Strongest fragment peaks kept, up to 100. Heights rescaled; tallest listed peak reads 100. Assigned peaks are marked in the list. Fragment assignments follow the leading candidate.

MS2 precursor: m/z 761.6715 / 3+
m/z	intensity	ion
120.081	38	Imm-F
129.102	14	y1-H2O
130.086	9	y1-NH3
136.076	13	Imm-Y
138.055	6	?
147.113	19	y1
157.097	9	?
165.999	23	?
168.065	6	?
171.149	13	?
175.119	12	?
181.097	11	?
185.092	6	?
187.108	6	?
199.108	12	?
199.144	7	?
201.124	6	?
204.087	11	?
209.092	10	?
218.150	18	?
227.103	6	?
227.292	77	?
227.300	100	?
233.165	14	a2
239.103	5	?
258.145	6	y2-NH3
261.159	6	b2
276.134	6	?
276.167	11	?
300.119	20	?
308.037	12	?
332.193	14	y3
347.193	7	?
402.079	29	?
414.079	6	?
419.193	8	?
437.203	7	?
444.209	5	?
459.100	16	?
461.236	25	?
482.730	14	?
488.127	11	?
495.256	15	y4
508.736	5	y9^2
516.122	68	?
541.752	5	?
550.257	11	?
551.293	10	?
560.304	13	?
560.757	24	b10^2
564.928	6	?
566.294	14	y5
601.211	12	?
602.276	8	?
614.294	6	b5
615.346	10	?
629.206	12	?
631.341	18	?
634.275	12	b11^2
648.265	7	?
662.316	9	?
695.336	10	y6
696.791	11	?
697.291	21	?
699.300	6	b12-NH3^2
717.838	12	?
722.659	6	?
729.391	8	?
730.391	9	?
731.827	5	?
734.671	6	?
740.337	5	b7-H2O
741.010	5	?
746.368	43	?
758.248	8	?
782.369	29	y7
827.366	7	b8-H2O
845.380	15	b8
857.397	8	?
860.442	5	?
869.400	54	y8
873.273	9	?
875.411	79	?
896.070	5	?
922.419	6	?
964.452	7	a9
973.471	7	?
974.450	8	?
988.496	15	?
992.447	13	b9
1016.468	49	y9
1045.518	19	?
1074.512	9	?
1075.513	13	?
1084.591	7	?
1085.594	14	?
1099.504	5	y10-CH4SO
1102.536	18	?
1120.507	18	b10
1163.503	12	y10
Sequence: LFSHEGSSFQM[+15.9949]FSSEAYGQK
Match probability: 99%
PTMs: oxidation on M11 | Calculated mass: 2281.9950 Da | Precursor error: -1.0 ppm | Matched intensity: 29% | Bond coverage: 13 of 19 | Protein match: Melanotransferrin (MELTF, P08582) | Protein positions: 302-321

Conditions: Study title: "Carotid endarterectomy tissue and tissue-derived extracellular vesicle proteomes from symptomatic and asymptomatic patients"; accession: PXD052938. Sample species: Homo sapiens. Digested with trypsin. The peptide ions were fragmented by HCD; the mass spectrometer was Orbitrap Exploris 480.